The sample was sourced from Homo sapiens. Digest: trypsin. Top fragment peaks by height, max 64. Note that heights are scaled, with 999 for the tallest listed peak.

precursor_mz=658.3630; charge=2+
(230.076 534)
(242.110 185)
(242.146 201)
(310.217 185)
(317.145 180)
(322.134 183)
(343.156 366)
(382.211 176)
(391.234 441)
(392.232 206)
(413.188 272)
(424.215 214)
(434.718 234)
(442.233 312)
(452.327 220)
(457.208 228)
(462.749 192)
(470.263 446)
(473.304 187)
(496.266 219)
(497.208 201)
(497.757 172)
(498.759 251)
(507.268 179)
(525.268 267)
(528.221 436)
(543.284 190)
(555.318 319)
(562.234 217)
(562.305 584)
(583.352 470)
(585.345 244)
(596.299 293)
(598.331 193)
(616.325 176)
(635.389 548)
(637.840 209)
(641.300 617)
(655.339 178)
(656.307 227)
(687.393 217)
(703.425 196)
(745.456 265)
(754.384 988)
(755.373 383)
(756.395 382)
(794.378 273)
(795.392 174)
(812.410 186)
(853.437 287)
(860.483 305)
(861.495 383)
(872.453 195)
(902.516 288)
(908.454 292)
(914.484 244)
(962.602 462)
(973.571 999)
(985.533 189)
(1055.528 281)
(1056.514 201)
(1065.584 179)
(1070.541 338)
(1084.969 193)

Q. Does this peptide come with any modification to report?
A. Nope.

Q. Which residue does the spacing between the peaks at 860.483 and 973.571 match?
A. The gap is 113.088, which matches leucine or isoleucine (L/I), residue mass 113.084.

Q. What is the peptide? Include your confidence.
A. DNILDQLIFPK
P(correct): 0.99

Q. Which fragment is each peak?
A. 391.234 y3, 745.456 y6, 860.483 y7, 973.571 y8, 230.076 b2, 343.156 b3, 812.410 b7, 795.392 b7-NH3, 1055.528 b9-NH3

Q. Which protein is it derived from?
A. Tuftelin-interacting protein 11 (TFIP11, Q9UBB9), residues 521 to 531.

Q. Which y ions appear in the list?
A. y3, y6, y7 and y8.

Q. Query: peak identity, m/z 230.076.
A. Assignment for m/z 230.076: b2, i.e. the first 2 residues (DN), charge 1+.

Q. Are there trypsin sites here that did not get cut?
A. No.